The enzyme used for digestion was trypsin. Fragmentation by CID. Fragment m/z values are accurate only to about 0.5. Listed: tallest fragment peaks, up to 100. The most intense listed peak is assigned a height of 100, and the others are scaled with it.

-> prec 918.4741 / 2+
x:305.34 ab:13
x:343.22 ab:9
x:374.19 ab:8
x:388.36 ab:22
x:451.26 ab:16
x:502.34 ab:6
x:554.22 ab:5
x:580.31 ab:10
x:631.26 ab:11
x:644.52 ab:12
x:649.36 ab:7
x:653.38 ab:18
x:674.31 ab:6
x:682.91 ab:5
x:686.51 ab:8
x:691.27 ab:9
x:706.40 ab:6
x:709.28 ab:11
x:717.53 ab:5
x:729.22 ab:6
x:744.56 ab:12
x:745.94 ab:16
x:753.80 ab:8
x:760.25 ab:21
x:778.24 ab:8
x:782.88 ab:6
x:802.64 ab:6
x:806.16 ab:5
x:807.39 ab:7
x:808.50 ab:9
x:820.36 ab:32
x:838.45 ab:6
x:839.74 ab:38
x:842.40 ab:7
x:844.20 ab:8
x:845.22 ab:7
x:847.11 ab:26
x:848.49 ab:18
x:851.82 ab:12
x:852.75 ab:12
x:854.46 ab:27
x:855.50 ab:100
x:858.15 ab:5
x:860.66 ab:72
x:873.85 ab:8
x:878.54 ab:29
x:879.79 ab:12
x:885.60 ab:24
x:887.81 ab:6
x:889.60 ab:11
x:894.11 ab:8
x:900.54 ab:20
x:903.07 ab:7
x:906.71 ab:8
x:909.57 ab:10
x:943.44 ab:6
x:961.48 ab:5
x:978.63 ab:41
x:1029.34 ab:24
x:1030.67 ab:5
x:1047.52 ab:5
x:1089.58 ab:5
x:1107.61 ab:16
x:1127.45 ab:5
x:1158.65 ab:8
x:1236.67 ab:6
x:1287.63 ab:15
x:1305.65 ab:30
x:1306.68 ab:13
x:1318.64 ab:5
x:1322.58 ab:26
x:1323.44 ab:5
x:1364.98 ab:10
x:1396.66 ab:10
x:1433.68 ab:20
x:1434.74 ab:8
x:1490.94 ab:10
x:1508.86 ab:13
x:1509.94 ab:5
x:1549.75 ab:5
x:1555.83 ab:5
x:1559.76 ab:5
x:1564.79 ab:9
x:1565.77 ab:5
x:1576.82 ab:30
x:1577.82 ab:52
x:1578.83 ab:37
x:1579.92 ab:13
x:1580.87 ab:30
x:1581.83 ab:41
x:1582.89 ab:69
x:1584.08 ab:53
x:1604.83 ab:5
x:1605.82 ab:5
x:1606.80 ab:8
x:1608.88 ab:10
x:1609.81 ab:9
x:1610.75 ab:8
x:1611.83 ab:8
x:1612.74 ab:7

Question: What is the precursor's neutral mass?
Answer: 1834.934 Da. Working: subtract the proton mass 1.00728 from the m/z, then multiply by 2.

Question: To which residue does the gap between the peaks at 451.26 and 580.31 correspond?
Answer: gap=129.05; residue=glutamate (E); residue mass=129.04

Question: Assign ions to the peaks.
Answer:
- y1 +K(+304.21), 451.26
- y2 +E, 580.31
- y3 +E, 709.28
- y5 +LR, 978.63
- y6 +E, 1107.61
- y6(2+), 554.22
- y7 +E, 1236.67
- y8(2+) +Q, 682.91
- b3 +(+304.21)-S(+79.97)QE, 729.22
- b6 +ELR, 1127.45
- y4-NH3, 848.49
- y5-NH3, 961.48
- y6-H2O, 1089.58
- b2-H3PO4, 502.34
- b3-H3PO4, 631.26
- b4-H3PO4, 760.25
- b7-H3PO4, 1158.65
- b8-H3PO4, 1287.63
- b8-H3PO4(2+), 644.52
- a5, 943.44
- precursor-H2O(2+), 909.57

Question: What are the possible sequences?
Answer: (+304.21)-S(+79.97)QEELREEK(+304.21) (high, 99%)

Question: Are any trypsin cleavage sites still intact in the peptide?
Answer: 1, after R6.